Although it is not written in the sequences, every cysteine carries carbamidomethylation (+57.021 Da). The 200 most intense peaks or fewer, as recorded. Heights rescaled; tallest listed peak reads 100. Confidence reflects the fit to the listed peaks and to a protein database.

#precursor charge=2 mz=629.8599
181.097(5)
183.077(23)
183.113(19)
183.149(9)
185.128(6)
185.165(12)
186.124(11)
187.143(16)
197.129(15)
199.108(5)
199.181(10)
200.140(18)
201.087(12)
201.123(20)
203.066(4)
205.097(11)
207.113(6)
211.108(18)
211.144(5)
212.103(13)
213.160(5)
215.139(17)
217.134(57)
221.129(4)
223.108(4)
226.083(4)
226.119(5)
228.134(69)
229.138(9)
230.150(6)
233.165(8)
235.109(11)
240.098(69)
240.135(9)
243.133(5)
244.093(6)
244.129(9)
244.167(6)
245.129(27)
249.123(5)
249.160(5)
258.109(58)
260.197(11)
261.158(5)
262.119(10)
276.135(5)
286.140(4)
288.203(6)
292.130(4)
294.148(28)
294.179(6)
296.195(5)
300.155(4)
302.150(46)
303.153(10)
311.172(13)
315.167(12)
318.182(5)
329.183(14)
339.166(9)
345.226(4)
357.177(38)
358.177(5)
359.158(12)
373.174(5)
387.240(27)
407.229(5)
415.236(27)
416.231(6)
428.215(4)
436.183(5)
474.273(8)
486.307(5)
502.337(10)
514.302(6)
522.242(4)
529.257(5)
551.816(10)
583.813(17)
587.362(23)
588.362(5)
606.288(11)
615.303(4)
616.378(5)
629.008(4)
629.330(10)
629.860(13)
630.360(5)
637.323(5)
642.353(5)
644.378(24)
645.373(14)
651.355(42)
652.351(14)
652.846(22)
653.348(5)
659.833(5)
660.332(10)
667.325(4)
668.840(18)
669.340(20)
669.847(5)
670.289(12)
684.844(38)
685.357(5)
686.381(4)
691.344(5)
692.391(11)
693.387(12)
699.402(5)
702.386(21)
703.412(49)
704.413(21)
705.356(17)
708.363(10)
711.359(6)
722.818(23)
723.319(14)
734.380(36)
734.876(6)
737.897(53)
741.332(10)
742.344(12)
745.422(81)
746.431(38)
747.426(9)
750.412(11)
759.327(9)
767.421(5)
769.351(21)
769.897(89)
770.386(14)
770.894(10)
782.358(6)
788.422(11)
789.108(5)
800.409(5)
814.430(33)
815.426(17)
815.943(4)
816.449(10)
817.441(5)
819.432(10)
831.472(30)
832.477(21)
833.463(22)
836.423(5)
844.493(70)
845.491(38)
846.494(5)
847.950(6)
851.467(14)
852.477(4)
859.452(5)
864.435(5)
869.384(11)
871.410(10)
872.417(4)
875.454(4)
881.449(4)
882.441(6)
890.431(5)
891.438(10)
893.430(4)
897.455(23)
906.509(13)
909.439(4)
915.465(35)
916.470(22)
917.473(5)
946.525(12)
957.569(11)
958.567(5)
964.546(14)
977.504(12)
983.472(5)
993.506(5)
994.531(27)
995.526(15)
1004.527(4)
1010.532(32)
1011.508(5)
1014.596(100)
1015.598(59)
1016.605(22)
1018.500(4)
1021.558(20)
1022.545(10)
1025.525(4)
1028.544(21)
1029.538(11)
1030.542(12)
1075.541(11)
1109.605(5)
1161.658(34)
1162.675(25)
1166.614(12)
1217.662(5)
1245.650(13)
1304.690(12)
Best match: PFGLVTGLEAVR (99%)
Modifications: none; Precursor error: -2.3 ppm; Backbone bonds with an ion: 8 of 11; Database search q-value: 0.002; Protein match: Fibroblast growth factor 19 (FGF19, O95750); Location: 199-210; Taxon: Homo sapiens; Neutral mass: 1257.705 Da
Peak annotations:
mz,ion
217.134,a2
245.129,b2
300.155,internal-GLE
302.150,b3
303.153,b3+i
318.182,internal-FGL
345.226,y3
387.240,a4
415.236,b4
474.273,y4
486.307,a5
514.302,b5
629.860,precursor^2
630.360,precursor^2+i
644.378,y6
745.422,y7
746.431,y7+i
844.493,y8
845.491,y8+i
846.494,y8+2i
957.569,y9
958.567,y9+i
1014.596,y10
1015.598,y10+i
1016.605,y10+2i
1161.658,y11

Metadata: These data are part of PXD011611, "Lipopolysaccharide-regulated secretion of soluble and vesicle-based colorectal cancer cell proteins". Species of origin: Homo sapiens. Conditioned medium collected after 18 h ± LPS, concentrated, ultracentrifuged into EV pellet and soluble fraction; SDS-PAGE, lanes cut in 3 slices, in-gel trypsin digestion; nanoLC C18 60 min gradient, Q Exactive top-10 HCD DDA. Experimental condition: health: colorectal cancer. Digestion of the proteins employed trypsin. Instrument: Q Exactive, HCD.